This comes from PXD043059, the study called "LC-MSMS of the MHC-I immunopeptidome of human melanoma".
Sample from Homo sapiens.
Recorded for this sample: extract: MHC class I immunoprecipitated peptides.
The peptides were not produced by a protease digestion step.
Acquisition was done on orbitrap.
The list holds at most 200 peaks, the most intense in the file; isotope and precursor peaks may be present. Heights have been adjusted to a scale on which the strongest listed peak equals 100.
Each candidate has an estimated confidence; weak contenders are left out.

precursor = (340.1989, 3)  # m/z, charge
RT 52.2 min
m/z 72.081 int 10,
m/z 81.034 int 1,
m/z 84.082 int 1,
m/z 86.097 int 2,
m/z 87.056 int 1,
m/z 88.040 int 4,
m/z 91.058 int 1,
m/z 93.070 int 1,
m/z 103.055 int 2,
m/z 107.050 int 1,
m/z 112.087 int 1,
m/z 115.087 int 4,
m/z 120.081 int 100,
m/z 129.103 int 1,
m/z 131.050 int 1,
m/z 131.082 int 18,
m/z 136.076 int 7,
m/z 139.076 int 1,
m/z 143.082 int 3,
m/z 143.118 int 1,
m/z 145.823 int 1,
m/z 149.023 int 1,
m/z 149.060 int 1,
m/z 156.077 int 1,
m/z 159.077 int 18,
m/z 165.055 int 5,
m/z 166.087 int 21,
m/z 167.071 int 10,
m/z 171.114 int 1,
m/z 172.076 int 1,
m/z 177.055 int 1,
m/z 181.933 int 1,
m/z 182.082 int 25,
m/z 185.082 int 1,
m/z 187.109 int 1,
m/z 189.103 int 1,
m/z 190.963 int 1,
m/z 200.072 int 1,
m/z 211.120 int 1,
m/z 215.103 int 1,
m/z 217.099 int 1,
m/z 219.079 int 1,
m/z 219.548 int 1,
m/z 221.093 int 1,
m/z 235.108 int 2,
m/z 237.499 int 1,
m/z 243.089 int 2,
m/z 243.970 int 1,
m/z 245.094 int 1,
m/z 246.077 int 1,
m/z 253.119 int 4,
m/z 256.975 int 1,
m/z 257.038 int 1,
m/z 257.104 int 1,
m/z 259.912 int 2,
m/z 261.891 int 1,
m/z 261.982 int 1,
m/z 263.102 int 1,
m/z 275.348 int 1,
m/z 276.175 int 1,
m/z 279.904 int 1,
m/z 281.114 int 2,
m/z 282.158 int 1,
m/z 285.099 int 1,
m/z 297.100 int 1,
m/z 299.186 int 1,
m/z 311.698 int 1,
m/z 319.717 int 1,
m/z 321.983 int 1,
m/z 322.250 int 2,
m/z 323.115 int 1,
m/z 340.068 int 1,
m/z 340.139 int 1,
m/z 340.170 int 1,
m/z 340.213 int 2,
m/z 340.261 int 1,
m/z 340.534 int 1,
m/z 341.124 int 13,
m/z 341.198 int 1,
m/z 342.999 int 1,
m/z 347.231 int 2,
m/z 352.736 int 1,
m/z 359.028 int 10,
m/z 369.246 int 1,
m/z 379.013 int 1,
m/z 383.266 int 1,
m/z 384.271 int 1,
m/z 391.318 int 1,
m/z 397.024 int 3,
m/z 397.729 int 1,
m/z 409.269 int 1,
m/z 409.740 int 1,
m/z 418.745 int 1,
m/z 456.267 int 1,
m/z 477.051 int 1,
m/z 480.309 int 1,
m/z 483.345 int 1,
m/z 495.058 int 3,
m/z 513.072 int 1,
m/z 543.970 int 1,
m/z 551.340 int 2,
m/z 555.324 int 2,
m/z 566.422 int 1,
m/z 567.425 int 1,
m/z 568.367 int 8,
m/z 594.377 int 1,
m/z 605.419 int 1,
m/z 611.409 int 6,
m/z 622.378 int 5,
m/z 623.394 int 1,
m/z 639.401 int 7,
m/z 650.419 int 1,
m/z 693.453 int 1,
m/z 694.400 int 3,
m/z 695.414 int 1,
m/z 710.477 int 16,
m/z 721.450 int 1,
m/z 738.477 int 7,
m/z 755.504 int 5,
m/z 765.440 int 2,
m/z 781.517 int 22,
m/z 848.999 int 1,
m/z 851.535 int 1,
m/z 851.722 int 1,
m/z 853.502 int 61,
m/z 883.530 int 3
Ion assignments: 166.087 y1, 281.114 y2, 143.082 b2, 299.186 b3, 568.367 b5, 639.401 b6, 738.477 b7, 853.502 b8, 263.102 y2-H2O, 282.158 b3-NH3, 551.340 b5-NH3, 276.175 b5-NH3²⁺, 622.378 b6-NH3, 311.698 b6-NH3²⁺, 721.450 b7-NH3, 418.745 b8-NH3²⁺, 115.087 a2, 611.409 a6, 710.477 a7, 143.118 internal AV-CO, 171.114 internal AV, 187.109 internal VD-CO, 215.103 internal VD, 72.081 Imm-V, 86.097 Imm-L/I, 88.040 Imm-D, 112.087 Imm-R-NH3, 120.081 Imm-F
Match: AARLRAVDF
Assignment confidence: near certain, 99%
Modified residues: none; Molecular formula: C45H75N15O12; Calculated mass: 1017.5720 Da; Mass error: +2.8 ppm; Backbone bonds with an ion: 6 of 8